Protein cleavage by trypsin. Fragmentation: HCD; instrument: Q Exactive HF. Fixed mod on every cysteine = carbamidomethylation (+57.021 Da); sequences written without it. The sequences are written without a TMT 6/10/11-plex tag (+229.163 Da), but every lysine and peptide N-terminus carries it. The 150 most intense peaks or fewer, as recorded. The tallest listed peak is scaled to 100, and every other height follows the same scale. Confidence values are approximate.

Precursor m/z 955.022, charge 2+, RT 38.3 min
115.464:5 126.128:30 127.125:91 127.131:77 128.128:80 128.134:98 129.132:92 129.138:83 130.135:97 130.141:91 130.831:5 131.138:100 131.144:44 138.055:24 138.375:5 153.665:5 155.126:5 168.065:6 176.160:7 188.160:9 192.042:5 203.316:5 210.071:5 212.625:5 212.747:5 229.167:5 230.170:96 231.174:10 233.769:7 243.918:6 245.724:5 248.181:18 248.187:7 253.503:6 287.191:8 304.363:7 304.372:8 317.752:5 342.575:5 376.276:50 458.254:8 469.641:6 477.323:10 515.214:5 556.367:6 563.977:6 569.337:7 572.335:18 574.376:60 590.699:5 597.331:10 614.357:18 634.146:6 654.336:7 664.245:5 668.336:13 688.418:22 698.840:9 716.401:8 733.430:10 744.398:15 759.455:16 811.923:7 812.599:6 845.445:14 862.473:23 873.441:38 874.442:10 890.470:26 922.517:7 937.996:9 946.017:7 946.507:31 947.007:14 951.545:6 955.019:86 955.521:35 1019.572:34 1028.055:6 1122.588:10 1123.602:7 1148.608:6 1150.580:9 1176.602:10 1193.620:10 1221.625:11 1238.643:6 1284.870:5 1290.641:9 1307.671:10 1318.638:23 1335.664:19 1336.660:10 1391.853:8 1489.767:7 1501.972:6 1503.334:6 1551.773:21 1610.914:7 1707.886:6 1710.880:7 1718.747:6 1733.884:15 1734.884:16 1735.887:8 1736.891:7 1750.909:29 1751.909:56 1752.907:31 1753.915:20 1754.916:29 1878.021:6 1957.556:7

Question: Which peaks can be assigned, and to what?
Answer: 376.276 [y1 +K], 477.323 [y2 +T], 574.376 [y3 +P], 688.418 [y4 +N], 759.455 [y5 +A], 922.517 [y6 +Y], 1019.572 [y7 +P], 1148.608 [y8 +E], 811.923 [y12^2+], 287.191 [b1 +G], 458.254 [b3 +GN], 614.357 [b4 +R], 890.470 [b6 +FE], 1150.580 [b8 +PY], 1221.625 [b9 +A], 1335.664 [b10 +N], 668.336 [b10^2+], 556.367 [y3-18], 597.331 [b4-17], 744.398 [b5-17], 873.441 [b6-17], 1318.638 [b10-17], 862.473 [a6], 1122.588 [a8], 1193.620 [a9], 1307.671 [a10], 946.017 [p-18^2+], 946.507 [p-17^2+], 955.019 [p^2+], 230.170 [whole tag], 126.128 [tag reporter], 127.125 [tag reporter], 127.131 [tag reporter], 128.128 [tag reporter], 128.134 [tag reporter], 129.132 [tag reporter], 129.138 [tag reporter], 130.135 [tag reporter], 130.141 [tag reporter], 131.138 [tag reporter], 131.144 [tag reporter], 231.174 [whole tag iso1], 874.442 [b6-17 iso1], 947.007 [p-17^2+ iso1], 955.521 [p^2+ iso1], 1336.660 [b10 iso1]

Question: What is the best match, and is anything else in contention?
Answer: GGNRFEPYANPTK
P(correct): 0.99
Lower-ranked matches: none in contention